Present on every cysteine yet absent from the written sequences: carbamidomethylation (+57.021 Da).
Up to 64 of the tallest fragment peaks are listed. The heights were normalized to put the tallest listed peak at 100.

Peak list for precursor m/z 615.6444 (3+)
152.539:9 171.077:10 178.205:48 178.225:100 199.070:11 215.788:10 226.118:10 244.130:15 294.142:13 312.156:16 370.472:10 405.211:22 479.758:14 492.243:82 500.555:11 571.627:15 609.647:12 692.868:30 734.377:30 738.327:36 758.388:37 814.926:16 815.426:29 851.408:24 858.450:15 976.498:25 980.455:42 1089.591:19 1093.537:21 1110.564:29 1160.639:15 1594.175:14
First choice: ESLMSHAIELK(+114.04)SGSNK
How sure: 99%
Modifications: a diglycine remnant of ubiquitin on K11; Molecular formula: C76H129N23O28S; Calculated monoisotopic mass: 1843.9098 Da; Share of listed intensity explained: 65%; Bond coverage: 10 of 15; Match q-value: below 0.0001; Protein match: Phospholipase A-2-activating protein (PLAA, Q9Y263); Organism: Homo sapiens; Precursor neutral mass: 1843.911 Da; Order taken from the database: S5-H6, E9-L10, G13-K16
Annotation:
405.21,y4
492.24,y5 +S
734.38,y6 +K(+114.04)
976.50,y8 +EL
1089.59,y9 +I
1160.64,y10 +A
692.87,y12++ +SH
758.39,y13++ +M
814.93,y14++ +L
858.45,y15++ +S
244.13,y2-NH3
479.76,y8-H2O++
199.07,b2-H2O
312.16,b3-H2O
738.33,b7-H2O
851.41,b8-H2O
980.46,b9-H2O
1093.54,b10-H2O
609.65,parent-H2O+++
815.43,y14++ isotope

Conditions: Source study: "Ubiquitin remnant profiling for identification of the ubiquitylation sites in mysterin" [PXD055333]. The sample material stems from Homo sapiens. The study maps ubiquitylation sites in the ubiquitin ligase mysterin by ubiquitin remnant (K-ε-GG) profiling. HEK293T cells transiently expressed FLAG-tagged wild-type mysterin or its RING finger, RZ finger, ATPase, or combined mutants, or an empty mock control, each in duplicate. The sample: strain: HEK293T; material: cells; genotype: mysterin wild type overexpression; extract: K-ε-GG ubiquitin remnant peptide enrichment. The digestion used trypsin. Note that the data were acquired on Orbitrap Fusion Lumos with HCD fragmentation.